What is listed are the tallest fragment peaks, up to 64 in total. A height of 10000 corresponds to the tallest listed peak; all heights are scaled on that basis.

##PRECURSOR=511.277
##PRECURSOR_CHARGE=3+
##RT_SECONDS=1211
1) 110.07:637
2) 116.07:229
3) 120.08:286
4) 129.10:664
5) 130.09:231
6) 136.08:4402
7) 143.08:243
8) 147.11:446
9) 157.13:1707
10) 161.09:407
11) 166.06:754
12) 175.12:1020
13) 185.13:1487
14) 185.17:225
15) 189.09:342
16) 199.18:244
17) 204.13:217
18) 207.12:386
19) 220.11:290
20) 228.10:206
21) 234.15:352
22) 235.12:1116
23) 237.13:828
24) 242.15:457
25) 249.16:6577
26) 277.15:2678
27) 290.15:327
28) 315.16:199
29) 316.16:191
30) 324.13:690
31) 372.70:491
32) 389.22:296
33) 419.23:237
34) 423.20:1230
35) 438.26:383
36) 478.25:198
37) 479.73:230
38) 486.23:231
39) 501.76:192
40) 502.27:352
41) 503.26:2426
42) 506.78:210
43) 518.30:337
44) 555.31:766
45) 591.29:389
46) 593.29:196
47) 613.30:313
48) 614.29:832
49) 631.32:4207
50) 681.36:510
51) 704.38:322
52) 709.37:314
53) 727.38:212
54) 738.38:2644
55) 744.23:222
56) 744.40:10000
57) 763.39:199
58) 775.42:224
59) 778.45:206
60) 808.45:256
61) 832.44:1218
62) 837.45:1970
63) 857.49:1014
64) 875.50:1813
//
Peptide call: VHADPHPGNFLISK
Estimated probability: 90%
Other contenders: none
Monoisotopic mass: 1530.7943 Da | Intensity explained: 15% | Cleavages seen: 9 of 13 | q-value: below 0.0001 | Stretches of unproven order: A3-D4, G8-L11
Marked peaks: [(110.07, "imm H"), (120.08, "imm F"), (129.10, "y1-H2O"), (130.09, "y1-NH3"), (147.11, "y1"), (234.15, "y2"), (237.13, "b2"), (423.20, "b4"), (438.26, "y8++"), (478.25, "y13+++"), (506.78, "y9++"), (555.31, "y10++"), (593.29, "b11++"), (778.45, "y7"), (857.49, "y8-H2O"), (875.50, "y8")]

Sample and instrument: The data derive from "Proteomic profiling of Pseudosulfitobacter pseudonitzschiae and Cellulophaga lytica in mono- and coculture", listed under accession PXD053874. Species listed for the study: Cellulophaga lytica and Pseudosulfitobacter pseudonitzschiae. Conditions of this sample: material: cells from agar colonies; medium: RMAR agar (1.2% agar). For digestion, trypsin was used. Acquisition details: instrument Orbitrap Exploris 480, fragmentation HCD.